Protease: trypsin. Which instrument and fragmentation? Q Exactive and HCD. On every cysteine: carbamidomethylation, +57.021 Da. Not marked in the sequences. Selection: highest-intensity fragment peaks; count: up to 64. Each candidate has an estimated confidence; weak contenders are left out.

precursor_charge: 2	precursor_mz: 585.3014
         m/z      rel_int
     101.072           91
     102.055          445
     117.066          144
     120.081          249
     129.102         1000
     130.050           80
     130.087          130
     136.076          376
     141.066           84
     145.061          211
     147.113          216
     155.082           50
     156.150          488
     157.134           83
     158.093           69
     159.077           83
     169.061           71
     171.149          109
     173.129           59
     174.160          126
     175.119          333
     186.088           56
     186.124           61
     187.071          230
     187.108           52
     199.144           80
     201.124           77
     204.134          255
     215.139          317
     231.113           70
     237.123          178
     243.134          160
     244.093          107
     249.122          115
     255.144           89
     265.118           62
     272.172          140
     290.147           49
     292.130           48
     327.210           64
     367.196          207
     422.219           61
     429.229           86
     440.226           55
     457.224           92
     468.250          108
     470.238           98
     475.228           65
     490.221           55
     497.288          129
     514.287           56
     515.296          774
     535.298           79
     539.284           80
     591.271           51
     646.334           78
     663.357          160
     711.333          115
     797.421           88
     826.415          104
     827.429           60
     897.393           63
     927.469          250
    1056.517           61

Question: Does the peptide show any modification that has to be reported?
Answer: No modifications to list.

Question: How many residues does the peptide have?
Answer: 9 amino acid residues.

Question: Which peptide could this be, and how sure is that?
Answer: LETYQNFVR (near certain, 99%)

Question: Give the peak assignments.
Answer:
mz,ion
101.072,Imm-Q
102.055,Imm-E
120.081,Imm-F
136.076,Imm-Y
158.093,y1-NH3+
175.119,y1+
215.139,a2+
243.134,b2+
535.298,y4+
646.334,y5-NH3+
663.357,y5+
826.415,y6+
927.469,y7+
1056.517,y8+

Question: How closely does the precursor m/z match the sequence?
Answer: The theoretical m/z is 585.3011, which gives an error of +0.5 ppm.

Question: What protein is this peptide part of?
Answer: Tyrosine-protein phosphatase non-receptor type 61F (Ptp61F, Q9W0G1), residues 169 to 177; it is shared, with other genes numbering 1.

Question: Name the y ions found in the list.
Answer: y1, y4, y5, y6, y7 and y8.